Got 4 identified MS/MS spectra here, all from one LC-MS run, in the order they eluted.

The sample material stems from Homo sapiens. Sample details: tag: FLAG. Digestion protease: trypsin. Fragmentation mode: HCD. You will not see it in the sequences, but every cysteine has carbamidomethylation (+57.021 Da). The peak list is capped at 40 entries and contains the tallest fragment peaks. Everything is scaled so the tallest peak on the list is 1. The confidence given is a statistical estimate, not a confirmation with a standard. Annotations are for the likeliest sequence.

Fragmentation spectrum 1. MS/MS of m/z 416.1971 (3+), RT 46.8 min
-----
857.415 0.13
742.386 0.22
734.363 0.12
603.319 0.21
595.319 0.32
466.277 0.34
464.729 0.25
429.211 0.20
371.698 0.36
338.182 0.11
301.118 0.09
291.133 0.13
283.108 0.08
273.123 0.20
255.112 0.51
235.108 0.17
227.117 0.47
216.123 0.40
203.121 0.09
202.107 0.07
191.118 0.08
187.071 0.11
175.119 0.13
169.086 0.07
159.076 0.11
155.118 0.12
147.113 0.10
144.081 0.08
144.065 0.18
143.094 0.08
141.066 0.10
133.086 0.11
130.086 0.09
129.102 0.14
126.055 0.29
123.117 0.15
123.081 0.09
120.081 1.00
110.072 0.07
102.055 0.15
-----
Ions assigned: 147.113: y1; 466.277: y3; 595.319: y4; 742.386: y5; 371.698: y5 2+; 857.415: y6; 429.211: y6 2+; 464.729: y7 2+; 129.102: y1-H2O; 130.086: y1-NH3; 301.118: b2-H2O; 144.065: a1; 291.133: a2; 159.076: internal AD-CO; 187.071: internal AD; 102.055: imm. E; 120.081: imm. F
Suggested sequence: (ac)-EFADFEYRK, firm
PTMs: acetylation on the N-terminus | Precursor mass error: +2.3 ppm | Measured neutral mass: 1245.569 Da | Stretches of unproven order: E1-F2, Y7-R8

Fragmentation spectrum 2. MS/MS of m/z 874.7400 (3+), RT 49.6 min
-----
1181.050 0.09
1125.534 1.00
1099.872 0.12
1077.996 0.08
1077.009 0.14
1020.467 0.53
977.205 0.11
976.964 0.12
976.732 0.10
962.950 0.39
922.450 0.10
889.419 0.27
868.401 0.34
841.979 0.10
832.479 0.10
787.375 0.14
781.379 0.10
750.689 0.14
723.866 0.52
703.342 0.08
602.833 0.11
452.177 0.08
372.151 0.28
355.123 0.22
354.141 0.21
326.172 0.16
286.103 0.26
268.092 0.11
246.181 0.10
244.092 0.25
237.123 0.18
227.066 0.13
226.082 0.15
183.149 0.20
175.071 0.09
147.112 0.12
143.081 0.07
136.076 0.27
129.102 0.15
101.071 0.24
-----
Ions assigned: 723.866: y12 2+; 781.379: y13 2+; 889.419: y15 2+; 962.950: y16 2+; 1020.467: y17 2+; 1077.009: y18 2+; 1125.534: y19 2+; 750.689: y19 3+; 244.092: b2; 372.151: b3; 1181.050: y20-NH3 2+; 226.082: b2-H2O; 227.066: b2-NH3; 354.141: b3-H2O; 355.123: b3-NH3; 452.177: b4-NH3; 101.071: a1; 868.401: parent-H2O 3+; 326.172: internal PID; 136.076: imm. Y
Suggested sequence: QDQPIDFSEDARPSPCYQLAQR isolated at M+1, good
PTMs: only the fixed ones | Measured neutral mass: 2621.198 Da (M+1 peak) | Stretches of unproven order: Q1-D2, S8-E9, A11-R22

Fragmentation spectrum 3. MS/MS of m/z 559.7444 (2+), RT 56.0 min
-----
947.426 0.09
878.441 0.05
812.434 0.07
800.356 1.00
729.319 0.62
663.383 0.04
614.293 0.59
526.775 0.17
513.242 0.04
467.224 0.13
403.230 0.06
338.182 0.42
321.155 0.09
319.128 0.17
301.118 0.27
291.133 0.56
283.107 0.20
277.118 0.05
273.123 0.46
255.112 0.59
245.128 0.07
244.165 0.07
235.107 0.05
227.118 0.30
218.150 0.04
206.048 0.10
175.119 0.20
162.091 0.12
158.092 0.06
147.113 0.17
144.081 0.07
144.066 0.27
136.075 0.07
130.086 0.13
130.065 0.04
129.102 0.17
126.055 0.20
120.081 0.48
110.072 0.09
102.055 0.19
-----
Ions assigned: 175.119: y1; 338.182: y2; 467.224: y3; 614.293: y4; 729.319: y5; 800.356: y6; 947.426: y7; 319.128: b2; 158.092: y1-NH3; 321.155: y2-NH3; 301.118: b2-H2O; 144.066: a1; 291.133: a2; 277.118: internal FE; 102.055: imm. E; 120.081: imm. F; 136.075: imm. Y
Suggested sequence: (ac)-EFADFEYR, firm
PTMs: acetylation on the N-terminus | Precursor mass error: +2.3 ppm | Measured neutral mass: 1117.474 Da | Stretches of unproven order: none

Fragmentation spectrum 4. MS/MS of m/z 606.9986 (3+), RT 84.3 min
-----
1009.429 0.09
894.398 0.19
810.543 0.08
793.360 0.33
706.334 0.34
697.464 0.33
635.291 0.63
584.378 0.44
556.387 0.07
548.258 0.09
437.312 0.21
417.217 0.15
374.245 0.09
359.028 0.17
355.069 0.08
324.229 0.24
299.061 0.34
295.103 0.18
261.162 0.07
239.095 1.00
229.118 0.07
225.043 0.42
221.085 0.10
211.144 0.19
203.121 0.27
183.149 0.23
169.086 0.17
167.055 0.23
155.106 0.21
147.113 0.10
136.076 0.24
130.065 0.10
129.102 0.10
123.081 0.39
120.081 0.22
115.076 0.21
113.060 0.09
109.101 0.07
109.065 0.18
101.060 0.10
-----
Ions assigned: 417.217: y3; 548.258: y4; 635.291: y5; 706.334: y6; 793.360: y7; 894.398: y8; 1009.429: y9; 211.144: b2; 324.229: b3; 437.312: b4; 584.378: b5; 697.464: b6; 810.543: b7; 183.149: a2; 556.387: a5; 229.118: internal ID; 374.245: internal LLF; 120.081: imm. F
Suggested sequence: PILLFLIDTSASMNQR, firm
PTMs: none | Precursor mass error: +1.7 ppm | Measured neutral mass: 1817.974 Da | Stretches of unproven order: P1-I2, N14-R16